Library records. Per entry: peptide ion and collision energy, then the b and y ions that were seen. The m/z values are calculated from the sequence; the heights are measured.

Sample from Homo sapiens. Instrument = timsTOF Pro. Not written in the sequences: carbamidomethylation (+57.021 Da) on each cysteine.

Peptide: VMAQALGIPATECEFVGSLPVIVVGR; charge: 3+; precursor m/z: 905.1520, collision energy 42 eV
1) {232.140, 437} <y2>
2) {302.153, 208} <b3>
3) {331.209, 234} <y3>
4) {370.245, 406} <y7^2>
5) {430.212, 340} <b4>
6) {430.277, 198} <y4>
7) {501.249, 411} <b5>
8) {543.361, 274} <y5>
9) {548.348, 117} <y11^2>
10) {614.333, 284} <b6>
11) {642.430, 137} <y6>
12) {671.354, 1000} <b7>
13) {686.403, 254} <y13^2>
14) {739.482, 888} <y7>
15) {766.419, 239} <y14^2>
16) {784.439, 574} <b8>
17) {830.940, 122} <y15^2>
18) {852.567, 264} <y8>
19) {881.464, 264} <y16^2>
20) {939.599, 294} <y9>
21) {965.509, 371} <y18^2>
22) {996.620, 726} <y10>
23) {1022.051, 122} <y19^2>
24) {1050.562, 279} <y20^2>
25) {1095.688, 147} <y11>
26) {1182.619, 234} <b12>
27) {1242.757, 56} <y12>
28) {1471.692, 66} <b14>

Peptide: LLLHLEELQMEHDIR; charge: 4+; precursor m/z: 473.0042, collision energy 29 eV
1) {270.648, 583} <y4^2>
2) {288.203, 378} <y2>
3) {403.230, 323} <y3>
4) {464.719, 662} <y7^2>
5) {477.318, 268} <b4>
6) {521.261, 543} <y8^2>
7) {540.289, 441} <y4>
8) {585.782, 512} <y9^2>
9) {650.304, 197} <y10^2>
10) {669.331, 575} <y5>
11) {706.846, 378} <y11^2>
12) {775.375, 504} <y12^2>
13) {800.372, 1000} <y6>
14) {848.488, 94} <b7>
15) {928.431, 181} <y7>
16) {1041.515, 197} <y8>

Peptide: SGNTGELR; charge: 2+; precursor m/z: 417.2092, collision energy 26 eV
1) {259.104, 168} <b3>
2) {288.203, 552} <y2>
3) {417.246, 252} <y3>
4) {474.267, 1000} <y4>
5) {575.315, 329} <y5>
6) {689.358, 385} <y6>
7) {746.379, 252} <y7>

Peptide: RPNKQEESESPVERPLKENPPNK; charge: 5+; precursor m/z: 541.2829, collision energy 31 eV
1) {261.156, 371} <y2>
2) {312.682, 1000} <b5^2>
3) {358.208, 356} <y3>
4) {368.204, 447} <b3>
5) {377.204, 864} <b6^2>
6) {441.725, 348} <b7^2>
7) {455.261, 697} <y4>
8) {496.299, 583} <b4>
9) {549.762, 417} <b9^2>
10) {569.304, 636} <y5>
11) {593.278, 644} <b10^2>
12) {596.844, 250} <y10^2>
13) {624.358, 311} <b5>
14) {661.365, 280} <y11^2>
15) {698.347, 477} <y6>
16) {710.899, 371} <y12^2>
17) {753.400, 174} <b6>
18) {759.425, 167} <y13^2>
19) {802.941, 83} <y14^2>
20) {826.442, 417} <y7>
21) {867.463, 76} <y15^2>
22) {882.437, 629} <b15^2>
23) {882.443, 182} <b7>
24) {910.979, 364} <y16^2>
25) {1036.579, 439} <y9>
26) {1124.569, 197} <b19^2>
27) {1321.722, 83} <y11>

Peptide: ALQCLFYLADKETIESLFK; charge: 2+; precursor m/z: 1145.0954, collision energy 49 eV
1) {294.181, 562} <y2>
2) {313.187, 521} <b3>
3) {473.218, 438} <b4>
4) {494.297, 835} <y4>
5) {586.302, 562} <b5>
6) {623.340, 288} <y5>
7) {733.370, 973} <b6>
8) {837.472, 370} <y7>
9) {896.433, 315} <b7>
10) {1009.518, 137} <b8>
11) {1209.636, 1000} <y10>
12) {1280.673, 151} <y11>
13) {1323.677, 452} <b11>

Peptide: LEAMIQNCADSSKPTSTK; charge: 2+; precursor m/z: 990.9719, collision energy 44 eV
1) {243.134, 284} <b2>
2) {248.160, 273} <y2>
3) {314.171, 1000} <b3>
4) {335.193, 636} <y3>
5) {436.240, 261} <y4>
6) {445.212, 591} <b4>
7) {533.293, 682} <y5>
8) {558.296, 330} <b5>
9) {661.388, 670} <y6>
10) {686.354, 716} <b6>
11) {748.420, 523} <y7>
12) {800.397, 455} <b7>
13) {835.452, 432} <y8>
14) {950.479, 295} <y9>
15) {960.428, 568} <b8>
16) {1021.516, 375} <y10>
17) {1031.465, 534} <b9>
18) {1146.492, 375} <b10>
19) {1181.547, 136} <y11>
20) {1295.590, 261} <y12>
21) {1423.648, 500} <y13>